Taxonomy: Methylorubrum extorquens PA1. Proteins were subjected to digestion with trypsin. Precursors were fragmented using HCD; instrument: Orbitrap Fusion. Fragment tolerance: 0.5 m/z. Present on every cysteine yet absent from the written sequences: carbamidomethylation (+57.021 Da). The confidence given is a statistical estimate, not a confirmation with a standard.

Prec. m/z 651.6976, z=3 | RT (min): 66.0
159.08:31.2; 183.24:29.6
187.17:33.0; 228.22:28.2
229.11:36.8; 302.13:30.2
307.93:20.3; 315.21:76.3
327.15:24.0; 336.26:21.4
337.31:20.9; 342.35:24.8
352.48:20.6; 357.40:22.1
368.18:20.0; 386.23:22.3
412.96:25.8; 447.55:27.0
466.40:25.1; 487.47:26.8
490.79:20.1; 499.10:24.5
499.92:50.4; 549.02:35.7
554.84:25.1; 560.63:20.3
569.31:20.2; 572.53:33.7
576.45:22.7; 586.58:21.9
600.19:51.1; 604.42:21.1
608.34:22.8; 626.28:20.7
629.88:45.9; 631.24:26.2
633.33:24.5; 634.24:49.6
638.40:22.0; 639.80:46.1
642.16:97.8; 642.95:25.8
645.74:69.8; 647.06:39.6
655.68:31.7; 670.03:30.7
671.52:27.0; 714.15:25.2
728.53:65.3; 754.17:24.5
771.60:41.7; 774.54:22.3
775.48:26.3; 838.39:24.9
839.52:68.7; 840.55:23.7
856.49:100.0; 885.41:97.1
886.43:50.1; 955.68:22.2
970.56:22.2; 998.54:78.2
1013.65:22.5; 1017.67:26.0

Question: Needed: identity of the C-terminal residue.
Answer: K, lysine.

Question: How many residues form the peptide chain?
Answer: The peptide has 19 residues.

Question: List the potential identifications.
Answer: ERLGDTVNLVQGALTAPAK (prob. 0.99)

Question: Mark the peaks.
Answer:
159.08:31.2 unassigned; 183.24:29.6 unassigned
187.17:33.0 unassigned; 228.22:28.2 unassigned
229.11:36.8 b4++; 302.13:30.2 unassigned
307.93:20.3 unassigned; 315.21:76.3 y3
327.15:24.0 unassigned; 336.26:21.4 y7++
337.31:20.9 unassigned; 342.35:24.8 unassigned
352.48:20.6 unassigned; 357.40:22.1 unassigned
368.18:20.0 unassigned; 386.23:22.3 y4
412.96:25.8 unassigned; 447.55:27.0 unassigned
466.40:25.1 unassigned; 487.47:26.8 unassigned
490.79:20.1 b9-H2O++; 499.10:24.5 unassigned
499.92:50.4 b9++; 549.02:35.7 unassigned
554.84:25.1 unassigned; 560.63:20.3 unassigned
569.31:20.2 unassigned; 572.53:33.7 unassigned
576.45:22.7 unassigned; 586.58:21.9 unassigned
600.19:51.1 unassigned; 604.42:21.1 b11-H2O++
608.34:22.8 unassigned; 626.28:20.7 unassigned
629.88:45.9 unassigned; 631.24:26.2 unassigned
633.33:24.5 unassigned; 634.24:49.6 unassigned
638.40:22.0 unassigned; 639.80:46.1 unassigned
642.16:97.8 b12++; 642.95:25.8 unassigned
645.74:69.8 precursor-H2O+++; 647.06:39.6 unassigned
655.68:31.7 unassigned; 670.03:30.7 unassigned
671.52:27.0 y7; 714.15:25.2 unassigned
728.53:65.3 y8; 754.17:24.5 unassigned
771.60:41.7 unassigned; 774.54:22.3 unassigned
775.48:26.3 b15-H2O++; 838.39:24.9 unassigned
839.52:68.7 unassigned; 840.55:23.7 unassigned
856.49:100.0 y9; 885.41:97.1 b8
886.43:50.1 b8 13C; 955.68:22.2 y10
970.56:22.2 unassigned; 998.54:78.2 b9
1013.65:22.5 unassigned; 1017.67:26.0 unassigned

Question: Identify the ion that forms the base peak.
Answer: At m/z 856.49: y9, corresponding to the last 9 residues (QGALTAPAK), charge 1+.

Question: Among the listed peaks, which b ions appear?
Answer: b4, b8, b9 and b12.

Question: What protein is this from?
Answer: Protein-L-isoaspartate O-methyltransferase (KEC54_26855, A0AAX3WEX1), residues 122 to 140.